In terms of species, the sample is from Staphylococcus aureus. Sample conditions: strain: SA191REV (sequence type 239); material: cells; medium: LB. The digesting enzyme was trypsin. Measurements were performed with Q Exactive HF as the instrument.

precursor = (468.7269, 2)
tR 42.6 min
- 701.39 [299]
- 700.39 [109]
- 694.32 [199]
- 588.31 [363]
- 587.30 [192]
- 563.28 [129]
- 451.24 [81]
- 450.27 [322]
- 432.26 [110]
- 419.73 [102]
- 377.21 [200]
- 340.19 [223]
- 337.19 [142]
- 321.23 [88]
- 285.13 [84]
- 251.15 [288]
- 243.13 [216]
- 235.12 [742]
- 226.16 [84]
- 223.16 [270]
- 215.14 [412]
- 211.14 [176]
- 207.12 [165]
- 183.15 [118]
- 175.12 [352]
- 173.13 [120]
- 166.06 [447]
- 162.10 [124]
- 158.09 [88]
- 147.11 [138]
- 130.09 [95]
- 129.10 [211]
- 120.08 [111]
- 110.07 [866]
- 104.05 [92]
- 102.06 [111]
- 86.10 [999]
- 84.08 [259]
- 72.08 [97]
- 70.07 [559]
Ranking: {"LEMADTTR": 0.99}
Calculated mass: 935.4382 Da | Precursor mass error: +1.1 ppm | Explained intensity: 29% | Backbone bonds with an ion: 4 of 7 | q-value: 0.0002 | Residues whose order the peaks leave open: L1-E2, A4-D5
Annotated peaks:
- 701.39 [299] (?)
- 700.39 [109] (?)
- 694.32 [199] (y6)
- 588.31 [363] (?)
- 587.30 [192] (?)
- 563.28 [129] (y5)
- 451.24 [81] (?)
- 450.27 [322] (?)
- 432.26 [110] (?)
- 419.73 [102] (?)
- 377.21 [200] (y3)
- 340.19 [223] (?)
- 337.19 [142] (?)
- 321.23 [88] (?)
- 285.13 [84] (?)
- 251.15 [288] (?)
- 243.13 [216] (b2)
- 235.12 [742] (?)
- 226.16 [84] (?)
- 223.16 [270] (?)
- 215.14 [412] (a2)
- 211.14 [176] (?)
- 207.12 [165] (?)
- 183.15 [118] (?)
- 175.12 [352] (y1)
- 173.13 [120] (?)
- 166.06 [447] (?)
- 162.10 [124] (?)
- 158.09 [88] (y1-NH3)
- 147.11 [138] (?)
- 130.09 [95] (?)
- 129.10 [211] (?)
- 120.08 [111] (?)
- 110.07 [866] (?)
- 104.05 [92] (immonium M)
- 102.06 [111] (immonium E)
- 86.10 [999] (immonium L/I)
- 84.08 [259] (?)
- 72.08 [97] (?)
- 70.07 [559] (?)